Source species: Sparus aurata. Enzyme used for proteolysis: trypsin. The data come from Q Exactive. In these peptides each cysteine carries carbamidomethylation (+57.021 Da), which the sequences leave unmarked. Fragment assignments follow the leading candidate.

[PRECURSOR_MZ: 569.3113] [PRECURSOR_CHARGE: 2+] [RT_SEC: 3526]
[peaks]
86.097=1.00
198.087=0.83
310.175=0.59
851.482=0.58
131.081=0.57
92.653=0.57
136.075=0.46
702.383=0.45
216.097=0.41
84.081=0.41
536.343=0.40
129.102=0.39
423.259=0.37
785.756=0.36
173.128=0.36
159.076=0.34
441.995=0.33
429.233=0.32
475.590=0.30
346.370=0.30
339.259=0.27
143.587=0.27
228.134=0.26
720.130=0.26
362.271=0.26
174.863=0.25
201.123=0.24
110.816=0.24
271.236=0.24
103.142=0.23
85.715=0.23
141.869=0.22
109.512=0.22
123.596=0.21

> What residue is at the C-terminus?
Lysine, i.e. K.

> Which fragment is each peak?
- immonium K-NH3, 84.08
- immonium L/I, 86.10
- y1-H2O, 129.10
- a2, 131.08
- immonium Y, 136.08
- b2, 159.08
- b3-H2O, 198.09
- b3, 216.10
- y2, 310.18
- y3, 423.26
- int(SDII), 429.23
- y4, 536.34
- y7, 851.48

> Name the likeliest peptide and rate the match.
ASGASDIILYK
Chance of being right: 99%
Could also be: none

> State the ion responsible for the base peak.
For m/z 86.097, the assignment is immonium L/I: the immonium ion of leucine or isoleucine.

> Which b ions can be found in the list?
b2 and b3.

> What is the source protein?
Elongation factor 1-beta (FARSB, A0A671XBF5), residues 54 to 64.

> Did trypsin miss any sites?
None.